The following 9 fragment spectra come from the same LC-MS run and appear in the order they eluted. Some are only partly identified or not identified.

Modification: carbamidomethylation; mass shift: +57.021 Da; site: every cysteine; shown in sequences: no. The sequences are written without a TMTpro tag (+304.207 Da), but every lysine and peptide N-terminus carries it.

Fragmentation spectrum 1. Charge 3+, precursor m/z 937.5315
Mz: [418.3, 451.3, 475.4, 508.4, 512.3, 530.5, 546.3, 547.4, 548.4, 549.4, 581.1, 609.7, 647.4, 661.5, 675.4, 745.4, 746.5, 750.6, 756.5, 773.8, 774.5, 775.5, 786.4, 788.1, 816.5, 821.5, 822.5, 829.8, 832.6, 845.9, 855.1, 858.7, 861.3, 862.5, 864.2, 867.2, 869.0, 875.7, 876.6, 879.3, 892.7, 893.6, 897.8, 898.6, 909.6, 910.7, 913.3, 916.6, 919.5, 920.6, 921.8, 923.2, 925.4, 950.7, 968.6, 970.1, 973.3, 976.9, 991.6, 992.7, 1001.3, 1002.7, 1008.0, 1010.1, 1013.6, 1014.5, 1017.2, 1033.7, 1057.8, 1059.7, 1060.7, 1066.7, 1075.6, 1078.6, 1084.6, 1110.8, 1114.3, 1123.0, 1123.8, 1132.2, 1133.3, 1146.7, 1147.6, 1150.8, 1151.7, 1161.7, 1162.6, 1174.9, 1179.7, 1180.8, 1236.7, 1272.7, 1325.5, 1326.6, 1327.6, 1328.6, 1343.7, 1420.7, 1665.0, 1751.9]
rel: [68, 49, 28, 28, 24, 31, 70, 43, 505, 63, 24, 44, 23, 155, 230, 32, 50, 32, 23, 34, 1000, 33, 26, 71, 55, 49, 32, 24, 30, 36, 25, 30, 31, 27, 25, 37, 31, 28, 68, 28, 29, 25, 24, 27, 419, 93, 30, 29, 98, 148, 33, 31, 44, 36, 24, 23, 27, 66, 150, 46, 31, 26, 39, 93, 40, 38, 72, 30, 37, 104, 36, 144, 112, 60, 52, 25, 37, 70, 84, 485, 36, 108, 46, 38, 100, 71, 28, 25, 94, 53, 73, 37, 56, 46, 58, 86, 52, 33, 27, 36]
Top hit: TTTAAAVASTGPSSR(cit)SPSTLLPK
ID confidence: 0.85
Fragment annotation:
451.3 → y1+
548.4 → y2+
661.5 → y3+
774.5 → y4+
875.7 → y5+
1059.7 → y7+
1146.7 → y8+
788.1 → y12++
816.5 → y13++
750.6 → b5+
821.5 → b6+
920.6 → b7+
991.6 → b8+
1078.6 → b9+
1179.7 → b10+
1236.7 → b11+
1420.7 → b13+
1665.0 → b15+
1751.9 → b16+
876.6 → b16++
968.6 → b18++
1075.6 → b20++
1132.2 → b21++
1161.7 → b10-H2O+
1010.1 → b19-H2O++
1151.7 → a10+
1066.7 → y19++ or b20-H2O++
549.4 → y2+ M+1
775.5 → y4+ M+1
822.5 → b6+ M+1
992.7 → b8+ M+1
1147.6 → y8+ M+1
1162.6 → b10-H2O+ M+1

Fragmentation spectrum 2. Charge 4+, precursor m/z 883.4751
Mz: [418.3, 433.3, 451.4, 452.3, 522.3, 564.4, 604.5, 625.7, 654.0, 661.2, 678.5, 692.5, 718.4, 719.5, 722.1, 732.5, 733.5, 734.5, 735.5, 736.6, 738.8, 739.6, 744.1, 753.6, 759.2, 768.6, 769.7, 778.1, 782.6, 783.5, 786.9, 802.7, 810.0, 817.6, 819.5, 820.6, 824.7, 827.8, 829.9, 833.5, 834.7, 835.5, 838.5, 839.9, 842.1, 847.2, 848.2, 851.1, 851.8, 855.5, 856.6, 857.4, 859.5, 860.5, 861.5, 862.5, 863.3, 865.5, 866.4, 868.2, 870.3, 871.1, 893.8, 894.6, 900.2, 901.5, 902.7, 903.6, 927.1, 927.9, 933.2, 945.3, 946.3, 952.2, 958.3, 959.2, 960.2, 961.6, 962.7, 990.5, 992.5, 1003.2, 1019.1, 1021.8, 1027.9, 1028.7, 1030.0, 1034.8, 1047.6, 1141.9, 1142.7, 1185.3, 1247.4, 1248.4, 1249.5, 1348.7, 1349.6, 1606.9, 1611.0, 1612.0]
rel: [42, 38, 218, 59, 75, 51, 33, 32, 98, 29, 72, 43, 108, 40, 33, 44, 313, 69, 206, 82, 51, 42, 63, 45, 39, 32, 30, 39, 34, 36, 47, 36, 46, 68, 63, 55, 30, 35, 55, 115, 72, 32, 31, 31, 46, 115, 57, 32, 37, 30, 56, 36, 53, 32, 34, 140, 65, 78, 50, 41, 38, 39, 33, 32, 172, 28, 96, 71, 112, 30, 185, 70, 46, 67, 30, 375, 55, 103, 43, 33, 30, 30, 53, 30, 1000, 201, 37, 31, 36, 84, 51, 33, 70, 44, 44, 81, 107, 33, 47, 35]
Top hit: QKPMNVGLSETQN(deam)GGMSQEAVGNIK
ID confidence: 0.90
Fragment annotation:
451.4 → y1+
564.4 → y2+
678.5 → y3+
735.5 → y4+
1027.9 → y17++
654.0 → b6++
847.2 → b10++
961.6 → b12++
1047.6 → b14++
1141.9 → b16++
1185.3 → b17++
1349.6 → b20++
452.3 → y1+ M+1
736.6 → y4+ M+1

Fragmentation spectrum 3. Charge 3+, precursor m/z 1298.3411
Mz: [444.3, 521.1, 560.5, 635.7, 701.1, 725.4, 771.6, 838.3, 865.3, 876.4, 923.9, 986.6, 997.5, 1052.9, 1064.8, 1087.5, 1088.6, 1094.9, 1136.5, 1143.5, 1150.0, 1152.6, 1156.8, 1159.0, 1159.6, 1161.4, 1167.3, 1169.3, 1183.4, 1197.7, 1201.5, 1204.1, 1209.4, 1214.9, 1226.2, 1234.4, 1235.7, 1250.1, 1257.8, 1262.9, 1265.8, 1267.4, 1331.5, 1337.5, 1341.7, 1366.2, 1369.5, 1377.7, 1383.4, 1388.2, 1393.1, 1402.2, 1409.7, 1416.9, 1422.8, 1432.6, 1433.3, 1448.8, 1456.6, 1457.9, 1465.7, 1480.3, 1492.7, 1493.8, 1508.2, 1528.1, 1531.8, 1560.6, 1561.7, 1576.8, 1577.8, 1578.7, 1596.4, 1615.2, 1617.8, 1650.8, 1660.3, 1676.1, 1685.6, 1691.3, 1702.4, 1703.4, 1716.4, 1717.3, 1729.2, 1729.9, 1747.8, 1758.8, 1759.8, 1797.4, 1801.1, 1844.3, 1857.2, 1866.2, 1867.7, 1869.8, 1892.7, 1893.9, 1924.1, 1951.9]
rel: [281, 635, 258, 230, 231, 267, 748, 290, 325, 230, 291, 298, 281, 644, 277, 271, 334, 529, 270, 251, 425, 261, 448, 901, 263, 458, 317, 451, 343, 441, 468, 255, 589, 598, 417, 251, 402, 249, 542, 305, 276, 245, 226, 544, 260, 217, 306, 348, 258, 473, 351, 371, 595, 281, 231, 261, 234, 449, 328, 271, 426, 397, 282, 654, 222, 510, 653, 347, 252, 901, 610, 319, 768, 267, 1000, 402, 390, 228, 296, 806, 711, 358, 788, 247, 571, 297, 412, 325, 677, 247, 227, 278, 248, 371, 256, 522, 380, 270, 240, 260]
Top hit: ALVIGEVTSGGCQPPQTYHVDDTNLYLTIPTAR isolated at M+2
ID confidence: 0.80
Could also be: ALVIGEVTSGGCQPPQ(deam)TYHVDDTNLYLTIPTAR isolated at M+1 (0.05)
The extra dalton could be deamidation or an isotope peak.
Fragment annotation (top candidate):
444.3 → y4+
771.6 → y7+
1262.9 → y11+
1377.7 → y12+
1492.7 → y13+
1729.2 → y15+
865.3 → y15++
1758.8 → y32++
986.6 → b7+
1448.8 → b12+
1576.8 → b13+
1257.8 → b21++
1422.8 → b24++
560.5 → a3+
1577.8 → b13+ M+1

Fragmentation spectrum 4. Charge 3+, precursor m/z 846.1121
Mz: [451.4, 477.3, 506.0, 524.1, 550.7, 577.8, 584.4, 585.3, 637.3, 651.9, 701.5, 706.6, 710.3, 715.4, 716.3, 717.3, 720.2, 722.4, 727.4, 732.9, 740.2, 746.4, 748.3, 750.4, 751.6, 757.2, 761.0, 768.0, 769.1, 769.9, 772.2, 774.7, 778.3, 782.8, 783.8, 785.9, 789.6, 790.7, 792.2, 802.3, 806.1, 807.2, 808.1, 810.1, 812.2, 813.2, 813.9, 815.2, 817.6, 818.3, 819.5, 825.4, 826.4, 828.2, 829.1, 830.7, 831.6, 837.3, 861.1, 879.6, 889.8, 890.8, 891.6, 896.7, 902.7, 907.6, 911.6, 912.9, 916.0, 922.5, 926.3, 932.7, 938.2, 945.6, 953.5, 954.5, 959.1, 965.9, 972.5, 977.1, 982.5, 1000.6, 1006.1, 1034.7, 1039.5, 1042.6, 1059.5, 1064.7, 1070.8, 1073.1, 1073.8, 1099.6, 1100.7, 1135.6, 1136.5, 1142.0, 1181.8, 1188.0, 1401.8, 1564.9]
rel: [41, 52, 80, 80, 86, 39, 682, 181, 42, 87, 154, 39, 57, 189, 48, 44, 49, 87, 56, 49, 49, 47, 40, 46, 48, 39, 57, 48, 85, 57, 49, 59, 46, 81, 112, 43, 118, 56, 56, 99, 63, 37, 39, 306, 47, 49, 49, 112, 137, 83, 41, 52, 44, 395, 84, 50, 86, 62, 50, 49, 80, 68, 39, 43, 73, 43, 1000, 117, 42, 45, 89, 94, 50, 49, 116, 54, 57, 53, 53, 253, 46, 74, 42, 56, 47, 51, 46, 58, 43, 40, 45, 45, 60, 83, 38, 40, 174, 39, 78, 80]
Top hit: PNPNLLFSDVYQEMPAQLR
ID confidence: 0.90
Fragment annotation:
584.4 → y5+
715.4 → y6+
972.5 → y8+
1135.6 → y9+
727.4 → b4+
953.5 → b6+
1100.7 → b7+
651.9 → b9++
1401.8 → b10+
701.5 → b10++
1564.9 → b11+
782.8 → b11++
911.6 → b13++
977.1 → b14++
1181.8 → b18++
783.8 → y13-NH3++ or y13-H2O++
716.3 → y6+ M+1
1136.5 → y9+ M+1

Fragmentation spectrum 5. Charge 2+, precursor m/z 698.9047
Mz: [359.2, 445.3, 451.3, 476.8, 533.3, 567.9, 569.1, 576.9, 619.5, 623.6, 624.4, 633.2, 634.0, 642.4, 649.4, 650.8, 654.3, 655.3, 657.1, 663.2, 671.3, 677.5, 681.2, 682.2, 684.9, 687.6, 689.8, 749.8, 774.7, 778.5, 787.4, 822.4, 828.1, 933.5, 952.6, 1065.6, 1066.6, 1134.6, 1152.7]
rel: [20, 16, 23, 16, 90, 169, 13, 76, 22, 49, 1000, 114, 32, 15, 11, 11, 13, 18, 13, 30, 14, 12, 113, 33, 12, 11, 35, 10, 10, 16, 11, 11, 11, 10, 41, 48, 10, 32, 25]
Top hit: AGSVFGEISLL
ID confidence: 0.90
Fragment annotation:
445.3 → y4+
619.5 → b4+
952.6 → b7+
1065.6 → b8+
1152.7 → b9+
1134.6 → b9-H2O+
689.8 → parent-H2O++
1066.6 → b8+ M+1

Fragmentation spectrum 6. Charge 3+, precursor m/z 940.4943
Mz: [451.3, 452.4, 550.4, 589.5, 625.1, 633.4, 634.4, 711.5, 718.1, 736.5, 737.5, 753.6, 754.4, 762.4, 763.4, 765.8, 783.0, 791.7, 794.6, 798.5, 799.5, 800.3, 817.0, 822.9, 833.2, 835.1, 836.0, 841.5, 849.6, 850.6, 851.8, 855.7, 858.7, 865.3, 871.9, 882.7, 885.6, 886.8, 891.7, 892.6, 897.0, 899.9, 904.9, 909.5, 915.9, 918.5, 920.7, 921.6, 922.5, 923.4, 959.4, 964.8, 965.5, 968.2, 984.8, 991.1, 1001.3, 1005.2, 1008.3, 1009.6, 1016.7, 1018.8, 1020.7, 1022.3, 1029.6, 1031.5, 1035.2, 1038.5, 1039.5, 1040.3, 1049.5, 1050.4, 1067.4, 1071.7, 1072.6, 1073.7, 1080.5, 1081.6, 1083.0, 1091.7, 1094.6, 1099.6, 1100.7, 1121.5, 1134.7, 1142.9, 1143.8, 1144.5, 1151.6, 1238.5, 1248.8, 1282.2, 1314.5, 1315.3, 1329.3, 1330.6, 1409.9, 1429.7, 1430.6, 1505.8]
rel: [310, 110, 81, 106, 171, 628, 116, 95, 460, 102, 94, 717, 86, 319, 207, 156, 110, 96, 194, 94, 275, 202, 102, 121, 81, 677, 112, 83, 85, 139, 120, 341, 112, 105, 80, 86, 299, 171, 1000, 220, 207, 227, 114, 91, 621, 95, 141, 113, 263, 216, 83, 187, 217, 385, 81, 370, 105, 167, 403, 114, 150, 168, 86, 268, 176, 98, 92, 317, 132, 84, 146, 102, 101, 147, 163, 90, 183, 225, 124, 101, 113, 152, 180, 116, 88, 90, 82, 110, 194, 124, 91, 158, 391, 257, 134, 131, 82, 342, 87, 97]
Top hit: LATM(ox)AGLAAGADAAYIFEEPFTIR
ID confidence: 0.99
Fragment annotation:
633.4 → y5+
762.4 → y6+
1038.5 → y8+
1151.6 → y9+
1314.5 → y10+
850.6 → y15++
718.1 → b13++
1505.8 → b14+
753.6 → b14++
835.1 → b15++
891.7 → b16++
1029.6 → b18++
634.4 → y5+ M+1
1039.5 → y8+ M+1

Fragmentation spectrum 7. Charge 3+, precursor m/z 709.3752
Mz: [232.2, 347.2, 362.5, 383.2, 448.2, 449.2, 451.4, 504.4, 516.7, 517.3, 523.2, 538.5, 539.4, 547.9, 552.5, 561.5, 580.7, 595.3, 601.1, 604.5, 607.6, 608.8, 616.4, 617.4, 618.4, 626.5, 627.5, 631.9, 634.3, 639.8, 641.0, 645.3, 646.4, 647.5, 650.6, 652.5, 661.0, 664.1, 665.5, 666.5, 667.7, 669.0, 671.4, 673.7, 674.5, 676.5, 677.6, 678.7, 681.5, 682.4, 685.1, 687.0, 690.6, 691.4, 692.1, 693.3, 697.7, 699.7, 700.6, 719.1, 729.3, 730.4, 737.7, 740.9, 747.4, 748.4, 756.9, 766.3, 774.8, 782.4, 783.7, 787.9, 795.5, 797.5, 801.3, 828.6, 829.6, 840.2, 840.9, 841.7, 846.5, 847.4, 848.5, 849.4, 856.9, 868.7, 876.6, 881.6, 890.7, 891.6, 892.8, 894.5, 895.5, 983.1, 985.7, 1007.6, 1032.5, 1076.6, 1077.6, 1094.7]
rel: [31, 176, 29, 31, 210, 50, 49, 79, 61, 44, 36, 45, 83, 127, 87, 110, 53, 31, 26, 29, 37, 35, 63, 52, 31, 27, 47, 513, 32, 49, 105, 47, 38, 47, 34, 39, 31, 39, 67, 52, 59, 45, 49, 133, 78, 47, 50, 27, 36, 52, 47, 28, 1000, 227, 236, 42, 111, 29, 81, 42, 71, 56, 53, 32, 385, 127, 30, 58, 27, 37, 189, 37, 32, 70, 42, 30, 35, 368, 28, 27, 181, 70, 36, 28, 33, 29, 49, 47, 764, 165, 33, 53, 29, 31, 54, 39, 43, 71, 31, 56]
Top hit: AFELELSWVGELTN(deam)GR
ID confidence: 0.95
Fragment annotation:
232.2 → y2+
347.2 → y3+
448.2 → y4+
561.5 → y5+
747.4 → y7+
846.5 → y8+
1032.5 → y9+
652.5 → b3+
894.5 → b5+
1007.6 → b6+
1094.7 → b7+
547.9 → b7++
641.0 → b8++
783.7 → b11++
840.2 → b12++
890.7 → b13++
631.9 → b8-H2O++
690.6 → b9++ or y6+
449.2 → y4+ M+1
748.4 → y7+ M+1
847.4 → y8+ M+1
895.5 → b5+ M+1

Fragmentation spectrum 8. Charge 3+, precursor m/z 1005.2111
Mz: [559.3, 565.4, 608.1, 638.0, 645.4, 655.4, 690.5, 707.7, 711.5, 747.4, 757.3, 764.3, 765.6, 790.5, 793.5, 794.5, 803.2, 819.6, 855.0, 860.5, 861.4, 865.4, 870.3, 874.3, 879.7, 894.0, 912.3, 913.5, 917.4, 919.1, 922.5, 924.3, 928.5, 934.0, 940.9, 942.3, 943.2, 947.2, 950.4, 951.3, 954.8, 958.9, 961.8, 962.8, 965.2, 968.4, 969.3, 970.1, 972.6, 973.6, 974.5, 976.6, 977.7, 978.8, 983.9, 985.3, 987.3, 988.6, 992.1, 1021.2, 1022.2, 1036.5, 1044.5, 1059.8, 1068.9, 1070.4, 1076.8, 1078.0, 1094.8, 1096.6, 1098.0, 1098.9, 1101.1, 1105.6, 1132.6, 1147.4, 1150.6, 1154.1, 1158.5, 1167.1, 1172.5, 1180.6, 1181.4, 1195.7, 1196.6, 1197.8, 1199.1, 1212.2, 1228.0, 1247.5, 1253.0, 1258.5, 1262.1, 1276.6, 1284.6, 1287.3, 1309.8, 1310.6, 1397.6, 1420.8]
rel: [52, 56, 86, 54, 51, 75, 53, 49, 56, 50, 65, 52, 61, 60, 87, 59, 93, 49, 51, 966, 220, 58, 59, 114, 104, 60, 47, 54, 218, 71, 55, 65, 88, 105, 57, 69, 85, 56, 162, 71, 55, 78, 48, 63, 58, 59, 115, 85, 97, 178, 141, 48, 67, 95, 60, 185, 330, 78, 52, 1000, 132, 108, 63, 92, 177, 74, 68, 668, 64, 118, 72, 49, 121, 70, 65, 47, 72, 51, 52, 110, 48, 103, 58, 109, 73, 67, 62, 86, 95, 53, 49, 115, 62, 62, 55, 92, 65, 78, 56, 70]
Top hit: PSGPALSGLLSLEAEENALPGFAEALR
ID confidence: 0.90
Fragment annotation:
559.3 → y5+
860.5 → y8+
973.6 → y9+
1158.5 → y11+
1284.6 → b11+
928.5 → b16++
1021.2 → b18++
1078.0 → b19++
1228.0 → b22++
861.4 → y8+ M+1
974.5 → y9+ M+1

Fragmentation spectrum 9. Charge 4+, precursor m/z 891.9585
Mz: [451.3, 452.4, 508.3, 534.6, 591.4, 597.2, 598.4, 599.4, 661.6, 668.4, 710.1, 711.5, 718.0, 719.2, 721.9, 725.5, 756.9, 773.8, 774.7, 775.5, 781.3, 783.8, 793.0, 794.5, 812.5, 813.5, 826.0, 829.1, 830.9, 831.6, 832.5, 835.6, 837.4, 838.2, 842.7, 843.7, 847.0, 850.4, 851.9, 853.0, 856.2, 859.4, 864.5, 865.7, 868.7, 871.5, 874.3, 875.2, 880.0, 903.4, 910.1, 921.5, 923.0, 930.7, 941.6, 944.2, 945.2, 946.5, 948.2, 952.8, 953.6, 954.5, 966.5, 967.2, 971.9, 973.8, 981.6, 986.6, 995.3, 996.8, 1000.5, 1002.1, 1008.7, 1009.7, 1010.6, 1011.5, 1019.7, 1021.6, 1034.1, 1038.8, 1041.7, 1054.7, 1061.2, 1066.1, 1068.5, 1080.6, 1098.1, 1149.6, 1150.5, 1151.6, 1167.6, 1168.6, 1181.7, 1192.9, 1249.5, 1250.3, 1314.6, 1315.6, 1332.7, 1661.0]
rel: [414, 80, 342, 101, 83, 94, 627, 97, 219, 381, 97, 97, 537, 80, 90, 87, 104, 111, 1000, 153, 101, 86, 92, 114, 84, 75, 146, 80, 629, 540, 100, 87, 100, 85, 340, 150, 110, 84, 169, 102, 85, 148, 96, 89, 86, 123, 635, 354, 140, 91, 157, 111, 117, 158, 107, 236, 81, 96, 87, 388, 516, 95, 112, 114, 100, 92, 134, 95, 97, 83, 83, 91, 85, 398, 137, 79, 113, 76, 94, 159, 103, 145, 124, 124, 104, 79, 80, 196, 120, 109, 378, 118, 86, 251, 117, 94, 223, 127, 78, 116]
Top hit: VADSSPFALELLISDDCFVLDN(deam)GLCGK
ID confidence: 0.98
Fragment annotation:
451.3 → y1+
508.3 → y2+
668.4 → y3+
781.3 → y4+
953.6 → y6+
1068.5 → y7+
1181.7 → y8+
591.4 → y8++
794.5 → y11++
952.8 → y14++
1009.7 → y15++
1066.1 → y16++
718.0 → b11++
774.7 → b12++
1661.0 → b13+
830.9 → b13++
874.3 → b14++
1192.9 → b19++
452.4 → y1+ M+1
954.5 → y6+ M+1

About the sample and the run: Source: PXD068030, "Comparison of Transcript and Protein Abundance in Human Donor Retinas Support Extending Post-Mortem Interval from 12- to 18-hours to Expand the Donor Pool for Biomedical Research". Sample species: Homo sapiens. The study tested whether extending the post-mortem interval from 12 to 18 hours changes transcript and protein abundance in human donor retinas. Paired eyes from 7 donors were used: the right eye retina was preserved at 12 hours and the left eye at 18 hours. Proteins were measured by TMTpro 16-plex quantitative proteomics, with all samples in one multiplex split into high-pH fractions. Conditions of this sample: material: retina (macular punch inferior to fovea); mixed in multiplex: post-mortem interval 12 h and 18 h, 7 donors; fraction: high pH fraction 28% acetonitrile. The proteins had been digested by trypsin. Recorded with CID fragmentation (instrument: Orbitrap Eclipse). Expect fragment mass errors of up to 0.5 m/z.